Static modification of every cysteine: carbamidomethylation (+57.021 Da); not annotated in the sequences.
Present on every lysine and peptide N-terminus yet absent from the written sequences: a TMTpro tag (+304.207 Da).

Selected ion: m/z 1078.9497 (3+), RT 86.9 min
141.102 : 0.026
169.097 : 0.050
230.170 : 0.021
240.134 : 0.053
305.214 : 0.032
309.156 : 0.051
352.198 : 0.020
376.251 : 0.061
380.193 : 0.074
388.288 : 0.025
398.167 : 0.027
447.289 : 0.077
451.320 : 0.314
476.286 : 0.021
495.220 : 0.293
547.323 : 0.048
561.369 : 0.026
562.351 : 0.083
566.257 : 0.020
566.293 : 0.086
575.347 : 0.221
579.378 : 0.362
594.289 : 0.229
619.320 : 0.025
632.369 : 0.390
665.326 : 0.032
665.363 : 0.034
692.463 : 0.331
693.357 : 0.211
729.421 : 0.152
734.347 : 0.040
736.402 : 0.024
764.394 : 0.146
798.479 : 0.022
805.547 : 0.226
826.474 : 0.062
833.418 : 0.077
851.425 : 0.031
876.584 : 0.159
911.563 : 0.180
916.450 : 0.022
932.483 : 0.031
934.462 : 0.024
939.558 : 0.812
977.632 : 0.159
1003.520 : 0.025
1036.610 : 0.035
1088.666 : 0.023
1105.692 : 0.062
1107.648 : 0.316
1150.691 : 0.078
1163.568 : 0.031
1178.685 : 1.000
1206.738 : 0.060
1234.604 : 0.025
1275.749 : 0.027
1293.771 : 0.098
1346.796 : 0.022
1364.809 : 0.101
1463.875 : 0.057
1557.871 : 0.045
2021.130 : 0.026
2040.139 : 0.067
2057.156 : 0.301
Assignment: AAQGPPLPAAPPNADVVASTQTALLQK [99%]
Modified residues: only the fixed ones
Explained intensity: 88%
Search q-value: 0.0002
Organism: Rattus norvegicus
Observed mass: 3233.827 Da
Fragment assignments: 451.320 is y1, 579.378 is y2, 692.463 is y3, 805.547 is y4, 876.584 is y5, 977.632 is y6, 1105.692 is y7, 1206.738 is y8, 1293.771 is y9, 1364.809 is y10, 1463.875 is y11, 2057.156 is y17, 376.251 is b1, 447.289 is b2, 575.347 is b3, 632.369 is b4, 729.421 is b5, 826.474 is b6, 939.558 is b7, 1036.610 is b8, 1107.648 is b9, 1178.685 is b10, 1275.749 is b11, 1557.871 is b14, 561.369 is y2-H2O, 562.351 is y2-NH3, 1088.666 is y7-NH3, 1346.796 is y10-H2O, 2040.139 is y17-NH3, 798.479 is a6, 911.563 is a7, 1150.691 is a10, 141.102 is internal-PA-CO, 169.097 is internal-PA, 240.134 is internal-PAA, 309.156 is internal-PPN, 380.193 is internal-QGPP, 398.167 is internal-PNAD, 476.286 is internal-PPLPA, 495.220 is internal-PPNAD, 547.323 is internal-PPLPAA, 594.289 is internal-PPNADV, 305.214 is cleaved tag

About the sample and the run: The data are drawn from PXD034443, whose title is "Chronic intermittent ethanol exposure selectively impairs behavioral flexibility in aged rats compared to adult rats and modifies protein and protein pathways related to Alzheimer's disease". Sample organism: Rattus norvegicus. Recorded for this sample: material: hippocampus; time: aged (70 weeks old at start); tmt mix: ethanol gavage and water gavage rats; fraction: 7. The digest was prepared with trypsin. Instrument | Q Exactive HF.